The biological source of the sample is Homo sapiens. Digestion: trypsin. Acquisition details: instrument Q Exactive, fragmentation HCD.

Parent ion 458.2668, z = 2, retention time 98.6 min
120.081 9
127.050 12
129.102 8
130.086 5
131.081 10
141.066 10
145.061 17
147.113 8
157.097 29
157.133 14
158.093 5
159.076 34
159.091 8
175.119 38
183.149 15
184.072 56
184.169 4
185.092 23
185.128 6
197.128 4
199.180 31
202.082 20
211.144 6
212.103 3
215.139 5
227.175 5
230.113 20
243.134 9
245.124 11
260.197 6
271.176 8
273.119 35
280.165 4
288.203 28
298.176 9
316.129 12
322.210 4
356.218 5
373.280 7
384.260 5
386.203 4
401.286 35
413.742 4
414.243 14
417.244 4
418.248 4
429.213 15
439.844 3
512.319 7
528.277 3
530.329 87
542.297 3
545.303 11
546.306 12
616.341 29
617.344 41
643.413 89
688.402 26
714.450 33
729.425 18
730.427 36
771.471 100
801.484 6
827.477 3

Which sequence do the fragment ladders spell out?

Precursor record: m/z 458.2668 | charge 2+ | neutral mass 914.519 Da.

The y-ion series, read from the C-terminus, with a start of 19.018 (water plus a proton):
y1 175.119: +156.101 = R
y2 288.203: +113.084 = L/I
y3 401.286: +113.083 = L/I
y4 530.329: +129.043 = E
y5 643.413: +113.084 = L/I
y6 714.450: +71.037 = A
y7 771.471: +57.021 = G
Taking the last y ion from MH+ leaves 144.06 = a gap that fits G + S (order open)

In the b series, reading runs from the N-terminus and begins at a proton (1.007):
b ion 145.061: +144.054 = a gap that fits G + S (order open)
b ion 202.082: +57.021 = G
b ion 273.119: +71.037 = A
b ion 386.203: +113.084 = L/I

That gives (144.054 Da)GALELLR; these steps do not settle the rest. L is written for L/I.

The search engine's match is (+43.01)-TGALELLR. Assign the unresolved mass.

144.054: (+43.01)-T, 144.053 by calculation
Peptide mass: 914.519 Da (calculated).

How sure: strong
Matched peaks: 771.471 y7; 643.413 y5; 530.329 y4; 184.072 b2-H2O; 175.119 y1; 401.286 y3; 273.119 b3; 714.450 y6; 199.180 LL-CO internal; 288.203 y2; 202.082 b2; 145.061 b1; 157.133 AL-CO internal; 245.124 a3; 243.134 LE internal; 271.176 y2-NH3; 512.319 y4-H2O; 185.128 AL internal; 227.175 LL internal; 158.093 y1-NH3; 215.139 LE-CO internal; 356.218 LEL internal; 384.260 y3-NH3; 386.203 b4; 322.210 y5^2